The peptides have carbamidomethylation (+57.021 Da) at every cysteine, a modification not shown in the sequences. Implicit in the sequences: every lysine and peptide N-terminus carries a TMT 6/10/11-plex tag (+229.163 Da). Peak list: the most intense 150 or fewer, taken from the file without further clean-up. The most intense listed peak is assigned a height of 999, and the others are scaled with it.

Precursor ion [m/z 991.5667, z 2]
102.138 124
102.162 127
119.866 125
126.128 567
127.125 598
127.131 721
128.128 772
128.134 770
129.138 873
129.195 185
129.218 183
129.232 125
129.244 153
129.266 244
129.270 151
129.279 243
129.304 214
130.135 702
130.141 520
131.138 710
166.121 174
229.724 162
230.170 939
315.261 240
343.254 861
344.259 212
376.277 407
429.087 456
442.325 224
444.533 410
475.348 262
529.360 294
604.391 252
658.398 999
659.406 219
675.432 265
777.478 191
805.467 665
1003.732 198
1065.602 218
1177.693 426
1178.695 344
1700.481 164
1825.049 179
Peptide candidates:
* LVSEFPYIEAEVK (99%)
Calculated monoisotopic mass: 1981.1178 Da | Error: +0.5 ppm | Intensity explained: 79% | Source protein: Glycerol-3-phosphate dehydrogenase, mitochondrial (Gpd2, P35571) | Residues: 526-538 | Organism: Rattus norvegicus | Neutral mass: 1981.119 Da
Labelled peaks: 658.398 = b4, 230.170 = tag ion, 129.138 = reporter, 343.254 = b1, 128.128 = reporter, 128.134 = reporter, 127.131 = reporter, 131.138 = reporter, 130.135 = reporter, 805.467 = b5, 127.125 = reporter, 126.128 = reporter, 130.141 = reporter, 1177.693 = y8, 376.277 = y1, 1178.695 = y8 13C, 529.360 = b3, 675.432 = y4, 475.348 = y2, 604.391 = y3, 315.261 = a1, 442.325 = b2, 659.406 = b4 13C, 1065.602 = b7, 344.259 = b1 13C, 777.478 = a5

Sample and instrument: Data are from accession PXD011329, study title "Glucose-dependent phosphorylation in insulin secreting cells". The sample was prepared from Rattus norvegicus. Sample conditions: strain: INS-1E; material: cell lysate; medium: Krebs-Ringer bicarbonate HEPES buffer; multiplexed conditions: high glucose 16.7 mM and low glucose 2.5 mM at 5, 30 and 60 min. Digestion enzyme: trypsin. Measured on LTQ Orbitrap Elite.